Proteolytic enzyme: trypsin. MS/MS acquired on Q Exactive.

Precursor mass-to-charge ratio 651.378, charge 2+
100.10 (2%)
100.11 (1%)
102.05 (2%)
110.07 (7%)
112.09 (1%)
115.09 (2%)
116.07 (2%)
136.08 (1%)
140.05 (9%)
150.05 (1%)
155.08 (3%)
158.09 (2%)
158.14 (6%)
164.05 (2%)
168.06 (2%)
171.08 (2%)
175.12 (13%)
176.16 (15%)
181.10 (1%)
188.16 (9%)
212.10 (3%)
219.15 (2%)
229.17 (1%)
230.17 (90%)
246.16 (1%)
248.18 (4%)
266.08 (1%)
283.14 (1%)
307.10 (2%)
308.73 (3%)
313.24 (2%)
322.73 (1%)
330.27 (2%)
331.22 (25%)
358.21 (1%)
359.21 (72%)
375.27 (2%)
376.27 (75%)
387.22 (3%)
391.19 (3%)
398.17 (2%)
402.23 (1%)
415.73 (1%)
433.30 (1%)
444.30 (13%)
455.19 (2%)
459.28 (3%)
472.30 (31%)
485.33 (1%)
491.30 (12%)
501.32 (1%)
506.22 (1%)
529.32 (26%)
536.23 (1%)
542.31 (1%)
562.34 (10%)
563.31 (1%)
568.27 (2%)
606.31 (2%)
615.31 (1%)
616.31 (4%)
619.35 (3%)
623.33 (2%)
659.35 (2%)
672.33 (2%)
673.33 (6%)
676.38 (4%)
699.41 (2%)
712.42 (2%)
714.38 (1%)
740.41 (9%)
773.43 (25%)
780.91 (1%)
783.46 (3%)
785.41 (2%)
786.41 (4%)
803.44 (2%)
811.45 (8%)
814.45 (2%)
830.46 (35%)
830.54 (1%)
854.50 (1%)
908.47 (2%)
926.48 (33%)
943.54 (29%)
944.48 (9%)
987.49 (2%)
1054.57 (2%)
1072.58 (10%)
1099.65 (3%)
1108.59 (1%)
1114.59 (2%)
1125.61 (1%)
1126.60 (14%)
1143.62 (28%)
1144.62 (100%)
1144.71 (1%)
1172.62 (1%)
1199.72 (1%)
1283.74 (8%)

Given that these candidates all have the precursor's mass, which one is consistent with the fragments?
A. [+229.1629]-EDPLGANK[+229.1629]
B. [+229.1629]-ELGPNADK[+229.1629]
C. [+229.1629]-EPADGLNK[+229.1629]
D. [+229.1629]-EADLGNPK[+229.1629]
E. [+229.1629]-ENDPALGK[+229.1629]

B. b and y ions matched: 4 for A, 15 for B, 4 for C, 4 for D and 5 for E.

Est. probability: 99%
Interpreted peaks: Imm-E (102.05); internal GP (155.08); internal PN (212.10); tag ion (230.17); internal PNA (283.14); a1 (331.22); b1 (359.21); y1 (376.27); y5^2 (387.22); internal PNAD (398.17); y6^2 (415.73); a2 (444.30); b2 (472.30); y2 (491.30); a3 (501.32); b3 (529.32); y3 (562.34); y4-NH3 (659.35); y4 (676.38); a5 (712.42); b5 (740.41); y5 (773.43); a6 (783.46); b6 (811.45); y6 (830.46); b7-H2O (908.47); b7 (926.48); y7 (943.54)